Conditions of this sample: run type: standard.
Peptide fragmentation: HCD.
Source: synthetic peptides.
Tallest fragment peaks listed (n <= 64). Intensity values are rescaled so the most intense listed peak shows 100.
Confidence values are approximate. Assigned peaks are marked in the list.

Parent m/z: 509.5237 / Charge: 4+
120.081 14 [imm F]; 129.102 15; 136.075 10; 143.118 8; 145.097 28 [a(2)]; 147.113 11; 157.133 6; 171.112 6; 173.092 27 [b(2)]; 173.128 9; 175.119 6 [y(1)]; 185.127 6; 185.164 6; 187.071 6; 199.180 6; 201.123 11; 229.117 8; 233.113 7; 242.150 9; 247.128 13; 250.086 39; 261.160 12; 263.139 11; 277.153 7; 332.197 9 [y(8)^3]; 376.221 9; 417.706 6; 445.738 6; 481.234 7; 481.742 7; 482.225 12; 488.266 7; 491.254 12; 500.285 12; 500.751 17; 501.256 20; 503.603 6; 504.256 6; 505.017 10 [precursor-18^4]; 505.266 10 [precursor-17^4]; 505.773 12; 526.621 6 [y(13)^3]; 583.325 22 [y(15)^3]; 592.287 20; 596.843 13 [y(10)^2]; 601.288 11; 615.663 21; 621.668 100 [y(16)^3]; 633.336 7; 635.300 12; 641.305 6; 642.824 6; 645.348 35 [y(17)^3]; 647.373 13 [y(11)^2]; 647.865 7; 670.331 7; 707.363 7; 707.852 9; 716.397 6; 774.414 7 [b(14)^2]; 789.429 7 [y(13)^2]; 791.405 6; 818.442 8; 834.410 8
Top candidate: TADGLFHTPTQKHIEALR
P(correct): 0.99
Precursor error: +0.5 ppm | Intensity explained: 39% | Neutral mass: 2034.066 Da